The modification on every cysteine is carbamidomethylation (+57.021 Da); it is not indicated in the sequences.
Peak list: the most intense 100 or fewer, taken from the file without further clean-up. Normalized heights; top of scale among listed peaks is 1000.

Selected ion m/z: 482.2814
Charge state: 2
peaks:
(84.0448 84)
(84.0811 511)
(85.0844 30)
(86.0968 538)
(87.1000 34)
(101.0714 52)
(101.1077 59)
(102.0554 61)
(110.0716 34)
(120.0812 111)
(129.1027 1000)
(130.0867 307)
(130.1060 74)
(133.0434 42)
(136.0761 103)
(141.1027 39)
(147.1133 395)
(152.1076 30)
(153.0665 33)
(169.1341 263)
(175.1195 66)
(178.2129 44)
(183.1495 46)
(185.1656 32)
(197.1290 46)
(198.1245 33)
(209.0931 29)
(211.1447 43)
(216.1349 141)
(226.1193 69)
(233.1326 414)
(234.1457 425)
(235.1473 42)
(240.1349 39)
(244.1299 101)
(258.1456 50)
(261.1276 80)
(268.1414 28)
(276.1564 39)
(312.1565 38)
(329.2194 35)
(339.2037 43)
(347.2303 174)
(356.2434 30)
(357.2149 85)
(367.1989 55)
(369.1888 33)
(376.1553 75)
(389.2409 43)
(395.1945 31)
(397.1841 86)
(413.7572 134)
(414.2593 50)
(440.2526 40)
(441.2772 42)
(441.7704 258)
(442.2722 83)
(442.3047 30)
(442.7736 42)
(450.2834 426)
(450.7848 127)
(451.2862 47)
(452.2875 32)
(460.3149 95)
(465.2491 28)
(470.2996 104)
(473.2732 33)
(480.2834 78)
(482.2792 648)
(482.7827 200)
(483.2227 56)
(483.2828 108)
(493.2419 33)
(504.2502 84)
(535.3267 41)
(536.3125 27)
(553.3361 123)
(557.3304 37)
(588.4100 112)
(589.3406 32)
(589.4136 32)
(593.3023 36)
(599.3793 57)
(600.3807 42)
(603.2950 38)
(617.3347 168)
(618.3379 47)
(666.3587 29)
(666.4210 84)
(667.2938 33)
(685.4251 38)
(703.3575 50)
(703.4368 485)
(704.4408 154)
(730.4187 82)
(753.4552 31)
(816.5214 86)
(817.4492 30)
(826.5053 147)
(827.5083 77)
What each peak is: 147.1133 is y1 | 234.1457 is y2 | 347.2303 is y3 | 460.3149 is y4 | 588.4100 is y5 | 703.4368 is y6 | 816.5214 is y7 | 261.1276 is b2 | 376.1553 is b3 | 504.2502 is b4 | 617.3347 is b5 | 730.4187 is b6 | 817.4492 is b7 | 129.1027 is y1-H2O | 130.0867 is y1-NH3 | 216.1349 is y2-H2O | 329.2194 is y3-H2O | 442.3047 is y4-H2O | 685.4251 is y6-H2O | 197.1290 is b2-CH4SO | 312.1565 is b3-CH4SO | 440.2526 is b4-CH4SO | 553.3361 is b5-CH4SO | 666.4210 is b6-CH4SO | 753.4552 is b7-CH4SO | 233.1326 is a2 | 589.3406 is a5 | 450.2834 is parent-CH4SO++ | 473.2732 is parent-H2O++ | 482.2792 is parent++ | 357.2149 is IDK internal | 470.2996 is IDKI internal | 84.0811 is imm. K-NH3 | 86.0968 is imm. L/I | 101.1077 is imm. K | 85.0844 is imm. K-NH3 isotope | 87.1000 is imm. L/I isotope | 130.1060 is y1-H2O isotope | 235.1473 is y2 isotope | 450.7848 is parent-CH4SO++ isotope | 451.2862 is parent-CH4SO++ 2nd isotope | 482.7827 is parent++ isotope | 483.2828 is parent++ 2nd isotope | 589.4136 is y5 isotope | 618.3379 is b5 isotope | 704.4408 is y6 isotope
Peptide candidates: {"M(ox)IDKIISK": "very high"}
Mods: oxidation on M1
Chemical formula: C42H78N10O13S
Error: +1.2 ppm
Bond coverage: 7 of 7
Observed mass: 962.548 Da
Stretches of unproven order: none

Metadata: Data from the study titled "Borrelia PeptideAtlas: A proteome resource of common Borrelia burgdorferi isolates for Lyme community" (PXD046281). In terms of species, the sample is from Borreliella burgdorferi. Conditions of this sample: run type: fraction series; strain: B31-5A4; extract: total proteome, high pH reversed-phase fractionation; fraction: fraction 10.